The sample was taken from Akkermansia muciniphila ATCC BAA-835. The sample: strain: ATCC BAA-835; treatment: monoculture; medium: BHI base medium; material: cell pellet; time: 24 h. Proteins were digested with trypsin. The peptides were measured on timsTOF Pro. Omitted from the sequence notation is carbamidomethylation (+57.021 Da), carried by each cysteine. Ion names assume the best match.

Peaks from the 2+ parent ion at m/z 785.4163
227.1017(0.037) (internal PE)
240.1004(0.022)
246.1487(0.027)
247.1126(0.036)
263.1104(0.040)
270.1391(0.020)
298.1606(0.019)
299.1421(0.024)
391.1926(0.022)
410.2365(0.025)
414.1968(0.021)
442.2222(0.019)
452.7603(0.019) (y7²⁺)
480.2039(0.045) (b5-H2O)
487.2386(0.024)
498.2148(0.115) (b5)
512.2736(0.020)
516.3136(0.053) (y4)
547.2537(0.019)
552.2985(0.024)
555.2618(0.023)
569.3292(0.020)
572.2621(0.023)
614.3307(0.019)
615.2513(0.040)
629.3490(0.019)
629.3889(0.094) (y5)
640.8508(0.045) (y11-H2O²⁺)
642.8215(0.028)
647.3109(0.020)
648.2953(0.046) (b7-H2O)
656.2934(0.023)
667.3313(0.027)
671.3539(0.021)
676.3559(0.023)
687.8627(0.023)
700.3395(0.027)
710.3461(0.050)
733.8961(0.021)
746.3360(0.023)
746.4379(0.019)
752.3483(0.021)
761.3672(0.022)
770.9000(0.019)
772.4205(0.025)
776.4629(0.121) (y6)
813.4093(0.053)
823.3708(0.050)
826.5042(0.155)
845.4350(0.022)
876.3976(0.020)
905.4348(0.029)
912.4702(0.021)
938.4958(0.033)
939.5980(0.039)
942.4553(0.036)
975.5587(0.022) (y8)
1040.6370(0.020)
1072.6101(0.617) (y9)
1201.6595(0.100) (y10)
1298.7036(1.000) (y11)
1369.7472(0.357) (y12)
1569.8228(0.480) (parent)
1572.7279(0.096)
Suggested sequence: EAAPEPAQFLQQLK
P(correct): 0.99
Close rivals: nothing close
Molecular formula: C71H112N18O22
Cleavages seen: 9 of 13
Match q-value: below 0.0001
From protein: Cobalamin biosynthesis protein CbiX (Amuc_0675, B2UPX7)
Protein positions: 129-142
Neutral mass: 1568.818 Da
Residues the ladder does not order: E1-A2, Q11-K14